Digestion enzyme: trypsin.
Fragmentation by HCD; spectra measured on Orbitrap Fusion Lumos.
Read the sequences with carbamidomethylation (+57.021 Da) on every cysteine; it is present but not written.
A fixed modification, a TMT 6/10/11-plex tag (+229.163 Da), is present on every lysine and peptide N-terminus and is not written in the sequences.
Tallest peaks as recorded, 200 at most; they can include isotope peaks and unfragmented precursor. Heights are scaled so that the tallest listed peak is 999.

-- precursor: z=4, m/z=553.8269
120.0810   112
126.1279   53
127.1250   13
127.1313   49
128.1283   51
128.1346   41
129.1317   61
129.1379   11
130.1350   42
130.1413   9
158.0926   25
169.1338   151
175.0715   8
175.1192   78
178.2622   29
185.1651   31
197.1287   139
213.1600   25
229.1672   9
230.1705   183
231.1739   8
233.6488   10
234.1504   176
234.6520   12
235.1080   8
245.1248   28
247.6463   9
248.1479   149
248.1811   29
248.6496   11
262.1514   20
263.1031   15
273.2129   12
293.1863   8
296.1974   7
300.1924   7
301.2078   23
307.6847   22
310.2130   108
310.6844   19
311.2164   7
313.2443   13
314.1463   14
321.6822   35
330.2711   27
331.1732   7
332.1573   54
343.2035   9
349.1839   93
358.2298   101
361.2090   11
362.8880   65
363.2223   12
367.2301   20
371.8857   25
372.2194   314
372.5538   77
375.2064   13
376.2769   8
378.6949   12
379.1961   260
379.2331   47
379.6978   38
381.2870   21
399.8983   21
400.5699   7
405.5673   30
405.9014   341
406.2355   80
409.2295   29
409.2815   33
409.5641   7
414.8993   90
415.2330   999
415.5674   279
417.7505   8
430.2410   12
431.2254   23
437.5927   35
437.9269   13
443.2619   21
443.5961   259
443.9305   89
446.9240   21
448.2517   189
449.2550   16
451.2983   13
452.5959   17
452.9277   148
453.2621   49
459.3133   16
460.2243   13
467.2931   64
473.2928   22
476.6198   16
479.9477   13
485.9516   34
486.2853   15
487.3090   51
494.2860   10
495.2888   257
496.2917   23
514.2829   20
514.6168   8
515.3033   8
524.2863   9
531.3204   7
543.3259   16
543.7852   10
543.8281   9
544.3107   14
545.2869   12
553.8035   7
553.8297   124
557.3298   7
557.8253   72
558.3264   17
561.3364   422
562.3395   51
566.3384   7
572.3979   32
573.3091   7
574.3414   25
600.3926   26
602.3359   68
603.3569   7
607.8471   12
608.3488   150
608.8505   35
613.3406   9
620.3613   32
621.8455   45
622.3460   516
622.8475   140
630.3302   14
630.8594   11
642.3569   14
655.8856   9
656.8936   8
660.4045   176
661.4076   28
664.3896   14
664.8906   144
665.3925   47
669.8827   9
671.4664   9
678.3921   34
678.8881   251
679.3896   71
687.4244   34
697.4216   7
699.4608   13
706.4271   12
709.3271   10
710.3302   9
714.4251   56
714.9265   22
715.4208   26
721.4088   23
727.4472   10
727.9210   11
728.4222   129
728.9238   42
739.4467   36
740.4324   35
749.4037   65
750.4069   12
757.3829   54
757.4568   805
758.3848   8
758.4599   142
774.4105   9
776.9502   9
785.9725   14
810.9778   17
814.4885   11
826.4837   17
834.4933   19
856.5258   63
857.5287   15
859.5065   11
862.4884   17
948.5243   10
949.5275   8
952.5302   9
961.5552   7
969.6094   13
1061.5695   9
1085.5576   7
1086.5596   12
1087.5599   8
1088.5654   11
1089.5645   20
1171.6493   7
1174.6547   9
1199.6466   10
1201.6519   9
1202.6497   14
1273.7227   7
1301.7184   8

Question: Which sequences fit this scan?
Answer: AGHFDKEIVPVLVSSR - secure, 99%

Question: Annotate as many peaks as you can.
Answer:
415.2330 → b7^3
757.4568 → y7
622.3460 → b7^2
561.3364 → y5
372.2194 → b6^3
415.5674 → b7^3 isotope
379.1961 → b5^2
495.2888 → b3
678.8881 → b8^2
448.2517 → y4
230.1705 → intact tag
660.4045 → y6
169.1338 → int VP-CO
248.1479 → b3^2
452.9277 → b8^3
758.4599 → y7 isotope
622.8475 → b7^2 isotope
197.1287 → int VP
728.4222 → b9^2
553.8297 → p^4
120.0810 → immonium F
310.2130 → int IVP
358.2298 → b2
349.1839 → y3
175.1192 → y1
372.5538 → b6^3 isotope
557.8253 → b6^2
679.3896 → b8^2 isotope
602.3359 → int DKE
749.4037 → int FDKE
467.2931 → a3
856.5258 → y8
129.1317 → reporter ion
757.3829 → b5
332.1573 → y3-NH3
126.1279 → reporter ion
128.1283 → reporter ion
487.3090 → int KE
562.3395 → y5 isotope
127.1313 → reporter ion
453.2621 → b8^3 isotope
379.2331 → y7^2
728.9238 → b9^2 isotope
130.1350 → reporter ion
128.1346 → reporter ion
379.6978 → b5^2 isotope
739.4467 → y7-H2O
740.4324 → y7-NH3
321.6822 → b4^2
485.9516 → b9^3
409.2815 → int IVPV
620.3613 → int FDK
185.1651 → int IV-CO
245.1248 → y2-NH3
661.4076 → y6 isotope
600.3926 → int KEI
715.4208 → int DKEI
213.1600 → int IV
158.0926 → y1-NH3
431.2254 → y4-NH3
301.2078 → b1
496.2917 → b3 isotope
473.2928 → int DK
262.1514 → y2
826.4837 → b11^2
558.3264 → b6^2 isotope
459.3133 → int KE-CO
449.2550 → y4 isotope
543.3259 → y5-H2O
486.2853 → b9^3 isotope
857.5287 → y8 isotope
263.1031 → int FD
544.3107 → y5-NH3
785.9725 → y12^2
642.3569 → b4
699.4608 → int KEIV
969.6094 → y9
127.1250 → reporter ion
750.4069 → int FDKE isotope
273.2129 → a1
430.2410 → y4-H2O
859.5065 → y13^2
248.6496 → b3^2 isotope
129.1379 → reporter ion
669.8827 → b8-H2O^2
130.1413 → reporter ion
776.9502 → b10^2
613.3406 → b7-H2O^2
758.3848 → b5 isotope
175.0715 → int SS
235.1080 → int FD-CO
231.1739 → intact tag isotope
311.2164 → int IVP isotope
296.1974 → int VPV
300.1924 → int LVS
331.1732 → y3-H2O

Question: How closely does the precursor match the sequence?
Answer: The calculated value is m/z 553.8268, and the resulting error is +0.2 ppm.

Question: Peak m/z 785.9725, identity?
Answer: m/z 785.9725 is due to y12^2, that is, the last 12 residues (DKEIVPVLVSSR), charge 2+.

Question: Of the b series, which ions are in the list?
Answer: b1, b2, b3, b4, b5, b6, b7, b8, b9, b10 and b11.

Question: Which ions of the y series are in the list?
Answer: y1, y2, y3, y4, y5, y6, y7, y8, y9, y12 and y13.